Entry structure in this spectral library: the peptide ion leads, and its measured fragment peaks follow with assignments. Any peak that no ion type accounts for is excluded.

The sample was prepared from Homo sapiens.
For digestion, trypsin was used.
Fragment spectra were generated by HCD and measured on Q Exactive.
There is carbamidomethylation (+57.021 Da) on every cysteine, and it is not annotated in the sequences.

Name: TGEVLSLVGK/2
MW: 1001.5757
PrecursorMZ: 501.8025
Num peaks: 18
72.082 433 imm. V
74.061 252 a1
84.046 121 imm. E-18
84.082 159 imm. K-17
86.098 999 imm. L/I
102.056 128 imm. E
129.104 198 y1-18
130.088 83 y1-17
131.083 77 a2
147.115 191 y1
159.077 209 b2
183.115 52 int LS-18
201.126 89 int LS
204.136 106 y2
288.124 137 b3
303.206 80 y3
616.410 144 y6
715.476 81 y7
P(correct): 0.99

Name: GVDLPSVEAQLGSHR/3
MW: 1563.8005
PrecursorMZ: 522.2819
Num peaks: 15
110.073 220 imm. H
129.103 999 a2
157.099 427 b2
175.121 348 y1
272.126 460 b3
298.141 227 int SVE-18
316.152 231 int SVE
456.227 220 y4
569.319 160 y5
590.813 605 y11^2
697.388 183 y6
768.429 226 y7
897.462 330 y8
996.526 163 y9
1083.574 172 y10
P(correct): 0.99